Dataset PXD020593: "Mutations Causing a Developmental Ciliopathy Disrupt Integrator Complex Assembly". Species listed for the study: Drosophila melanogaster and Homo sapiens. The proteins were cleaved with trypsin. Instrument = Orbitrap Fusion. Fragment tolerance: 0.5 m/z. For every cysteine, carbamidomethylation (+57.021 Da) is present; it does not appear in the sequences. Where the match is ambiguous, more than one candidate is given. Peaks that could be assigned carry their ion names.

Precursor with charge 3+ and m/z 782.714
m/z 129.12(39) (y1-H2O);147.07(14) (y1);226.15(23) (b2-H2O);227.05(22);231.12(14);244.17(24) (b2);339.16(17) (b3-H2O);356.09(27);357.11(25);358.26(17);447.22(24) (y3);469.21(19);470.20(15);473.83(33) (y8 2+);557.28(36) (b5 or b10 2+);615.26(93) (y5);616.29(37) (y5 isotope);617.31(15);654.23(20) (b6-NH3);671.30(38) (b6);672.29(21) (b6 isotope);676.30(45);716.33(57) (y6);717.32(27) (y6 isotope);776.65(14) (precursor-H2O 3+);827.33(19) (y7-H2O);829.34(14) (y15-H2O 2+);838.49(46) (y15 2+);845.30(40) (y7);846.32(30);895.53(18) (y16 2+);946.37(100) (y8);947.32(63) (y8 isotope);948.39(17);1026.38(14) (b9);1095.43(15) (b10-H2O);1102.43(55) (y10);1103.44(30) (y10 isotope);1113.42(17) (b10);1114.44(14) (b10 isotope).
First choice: DKLSINPEESMGVTETPAHYK
P(correct): 0.99
Next best: none
Modified residues: none | Calculated mass: 2345.1209 Da | Bond coverage: 12 of 20 | Protein match: Cell division cycle 5, isoform A (Cdc5, Q9W0R0) | Residues: 449-469 | Protein's organism: Drosophila melanogaster | Neutral mass: 2345.120 Da